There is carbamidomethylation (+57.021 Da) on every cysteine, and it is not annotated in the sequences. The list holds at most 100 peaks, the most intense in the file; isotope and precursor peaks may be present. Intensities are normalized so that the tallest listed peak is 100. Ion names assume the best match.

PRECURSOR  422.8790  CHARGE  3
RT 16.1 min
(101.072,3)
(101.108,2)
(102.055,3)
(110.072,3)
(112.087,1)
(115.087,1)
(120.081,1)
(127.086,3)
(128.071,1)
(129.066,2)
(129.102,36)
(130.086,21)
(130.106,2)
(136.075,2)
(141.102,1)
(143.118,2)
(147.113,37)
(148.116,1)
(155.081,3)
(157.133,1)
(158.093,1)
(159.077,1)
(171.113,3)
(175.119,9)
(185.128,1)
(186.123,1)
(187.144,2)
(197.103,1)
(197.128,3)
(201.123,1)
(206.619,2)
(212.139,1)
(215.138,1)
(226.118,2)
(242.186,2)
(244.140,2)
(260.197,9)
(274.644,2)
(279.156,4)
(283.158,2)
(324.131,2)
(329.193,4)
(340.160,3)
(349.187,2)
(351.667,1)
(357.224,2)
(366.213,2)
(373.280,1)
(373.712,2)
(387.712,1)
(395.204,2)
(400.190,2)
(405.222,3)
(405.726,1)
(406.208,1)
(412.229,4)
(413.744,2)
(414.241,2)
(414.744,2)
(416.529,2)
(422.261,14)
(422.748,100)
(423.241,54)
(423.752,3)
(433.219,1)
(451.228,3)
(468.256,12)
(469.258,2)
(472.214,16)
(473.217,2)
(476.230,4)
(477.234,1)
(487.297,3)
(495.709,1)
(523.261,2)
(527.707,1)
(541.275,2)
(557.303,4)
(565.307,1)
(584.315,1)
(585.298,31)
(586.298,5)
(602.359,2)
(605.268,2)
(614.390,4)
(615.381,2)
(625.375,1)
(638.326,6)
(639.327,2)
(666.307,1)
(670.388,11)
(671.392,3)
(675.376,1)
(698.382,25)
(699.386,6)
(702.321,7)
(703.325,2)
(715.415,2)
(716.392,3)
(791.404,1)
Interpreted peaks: 468.256 b5; 175.119 y1; 702.321 y6; 638.326 y6-CH4SO; 476.230 y4; 329.193 y3; 412.229 y4-CH4SO; 451.228 b5-NH3; 101.072 Imm-Q; 703.325 y6 isotope; 400.190 y7 2+; 541.275 y5-CH4SO; 605.268 y5; 469.258 b5 isotope; 226.118 b5-NH3 2+; 283.158 b6 2+; 274.644 b6-NH3 2+; 101.108 a1; 639.327 y6-CH4SO isotope; 158.093 y1-NH3; 351.667 y6 2+; 477.234 y4 isotope; 565.307 b6; 791.404 b8; 112.087 Imm-R-NH3; 186.123 b2
Leading candidate: KGPQGPPQ[Deamidated]M[Oxidation]GPR
Probability correct: 99%
Not ruled out: none in contention
Modified residues: deamidation on Q8 and oxidation on M9; Error: -2.7 ppm; Share of listed intensity explained: 14%; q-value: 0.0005

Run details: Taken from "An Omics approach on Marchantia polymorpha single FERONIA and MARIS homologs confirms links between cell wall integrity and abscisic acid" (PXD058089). Sample origin: Marchantia polymorpha. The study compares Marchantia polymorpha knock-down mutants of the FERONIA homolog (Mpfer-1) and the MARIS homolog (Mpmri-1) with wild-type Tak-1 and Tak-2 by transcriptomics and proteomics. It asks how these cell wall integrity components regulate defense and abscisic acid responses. Sample conditions: run type: fraction series; material: thallus with rhizoids; pooled conditions: Tak-1, Tak-2, Mpfer-1, Mpmri-1; extract: strong cation exchange fractionation; fraction: SCX fraction 8. Protein digestion was performed with trypsin. Measured on Q Exactive Plus (HCD).